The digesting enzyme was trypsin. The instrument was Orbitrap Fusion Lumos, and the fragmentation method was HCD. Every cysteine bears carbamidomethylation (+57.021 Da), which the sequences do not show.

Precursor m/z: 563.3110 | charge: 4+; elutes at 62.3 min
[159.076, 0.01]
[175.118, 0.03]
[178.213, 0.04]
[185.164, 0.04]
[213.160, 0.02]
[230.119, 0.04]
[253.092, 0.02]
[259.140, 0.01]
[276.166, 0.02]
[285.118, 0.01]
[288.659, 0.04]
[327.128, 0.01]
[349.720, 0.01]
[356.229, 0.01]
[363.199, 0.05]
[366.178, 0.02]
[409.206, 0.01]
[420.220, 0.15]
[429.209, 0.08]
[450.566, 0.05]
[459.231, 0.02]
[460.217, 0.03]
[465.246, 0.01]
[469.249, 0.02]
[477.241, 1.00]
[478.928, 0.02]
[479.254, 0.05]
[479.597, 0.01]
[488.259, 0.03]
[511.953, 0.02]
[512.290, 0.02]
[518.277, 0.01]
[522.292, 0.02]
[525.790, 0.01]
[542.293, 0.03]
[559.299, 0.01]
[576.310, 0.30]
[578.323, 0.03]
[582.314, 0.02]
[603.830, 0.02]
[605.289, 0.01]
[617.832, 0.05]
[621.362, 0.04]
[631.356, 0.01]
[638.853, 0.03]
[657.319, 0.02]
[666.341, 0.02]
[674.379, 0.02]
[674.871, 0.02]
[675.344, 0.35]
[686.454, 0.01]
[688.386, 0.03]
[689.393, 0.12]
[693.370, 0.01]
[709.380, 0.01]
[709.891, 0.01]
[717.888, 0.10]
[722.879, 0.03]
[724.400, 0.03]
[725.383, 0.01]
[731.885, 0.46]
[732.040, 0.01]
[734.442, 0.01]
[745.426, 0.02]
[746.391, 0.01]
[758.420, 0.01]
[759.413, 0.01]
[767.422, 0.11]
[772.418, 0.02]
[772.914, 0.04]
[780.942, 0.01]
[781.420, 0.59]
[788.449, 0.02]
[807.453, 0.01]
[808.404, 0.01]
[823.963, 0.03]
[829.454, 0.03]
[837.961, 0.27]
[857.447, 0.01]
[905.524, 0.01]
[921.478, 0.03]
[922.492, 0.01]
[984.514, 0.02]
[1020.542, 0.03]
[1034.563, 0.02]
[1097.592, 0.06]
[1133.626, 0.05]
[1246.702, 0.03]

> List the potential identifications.
DAK(gg)LDKAQIHDLVLVGGSTR (99%)

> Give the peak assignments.
159.076 a2 | 175.118 y1 | 185.164 internal LV-28 | 213.160 internal LV | 230.119 y5-18^2 | 253.092 internal HD | 259.140 y2-17 | 276.166 y2 | 288.659 y6^2 | 356.229 internal K(gg)L | 363.199 y3 | 366.178 internal IHD | 420.220 y4 | 429.209 b3 | 450.566 b11^3 | 459.231 y5-18 | 460.217 y5-17 | 465.246 internal HDLV | 477.241 y5 | 488.259 b12^3 | 542.293 b4 | 576.310 y6 | 617.832 b10^2 | 657.319 b5 | 666.341 b11-18^2 | 675.344 b11^2 | 689.393 y7 | 722.879 b12-18^2 | 724.400 y14-18^2 | 731.885 b12^2 | 772.418 b13-18^2 | 772.914 b13-17^2 | 781.420 b13^2 | 829.454 b14-17^2 | 837.961 b14^2 | 984.514 b8 | 1097.592 b9

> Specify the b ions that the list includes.
b3, b4, b5, b8, b9, b10, b11, b12, b13 and b14.